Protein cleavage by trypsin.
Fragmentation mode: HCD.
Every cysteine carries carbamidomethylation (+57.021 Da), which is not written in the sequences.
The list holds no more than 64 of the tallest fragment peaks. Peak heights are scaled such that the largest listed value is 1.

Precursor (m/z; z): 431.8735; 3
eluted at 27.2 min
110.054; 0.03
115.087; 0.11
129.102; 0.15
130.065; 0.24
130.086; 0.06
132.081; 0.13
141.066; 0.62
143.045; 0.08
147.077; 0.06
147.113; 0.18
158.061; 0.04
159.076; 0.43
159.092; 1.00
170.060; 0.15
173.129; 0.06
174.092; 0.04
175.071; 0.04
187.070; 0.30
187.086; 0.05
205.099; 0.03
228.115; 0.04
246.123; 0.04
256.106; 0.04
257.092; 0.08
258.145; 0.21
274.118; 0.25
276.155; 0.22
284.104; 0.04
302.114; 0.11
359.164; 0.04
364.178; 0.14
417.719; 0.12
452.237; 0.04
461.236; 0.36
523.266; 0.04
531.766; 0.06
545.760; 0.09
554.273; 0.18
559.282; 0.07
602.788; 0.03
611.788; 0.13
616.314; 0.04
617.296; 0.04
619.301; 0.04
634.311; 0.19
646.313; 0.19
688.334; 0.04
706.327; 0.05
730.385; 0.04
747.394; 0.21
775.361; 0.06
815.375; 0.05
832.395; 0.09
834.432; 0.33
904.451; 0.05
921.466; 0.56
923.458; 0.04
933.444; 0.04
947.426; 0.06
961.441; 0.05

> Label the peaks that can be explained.
129.10 y1-H2O, 130.09 y1-NH3, 147.08 SS-CO internal, 147.11 y1, 159.08 a2, 159.09 immonium W, 175.07 SS internal, 187.07 b2, 187.09 y3-H2O²⁺, 246.12 WS-CO internal, 256.11 WS-H2O internal, 258.15 y2-H2O, 274.12 WS internal, 276.16 y2, 302.11 DW internal, 359.16 SRD internal, 417.72 y7²⁺, 461.24 y8²⁺, 545.76 y9-NH3²⁺, 554.27 y9²⁺, 602.79 y10-H2O²⁺, 611.79 y10²⁺, 617.30 y5-NH3, 634.31 y5, 747.39 y6, 834.43 y7, 921.47 y8

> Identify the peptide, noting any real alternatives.
1. ADWSSLSRDEK - 99%

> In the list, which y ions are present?
y1, y2, y5, y6, y7, y8, y9 and y10.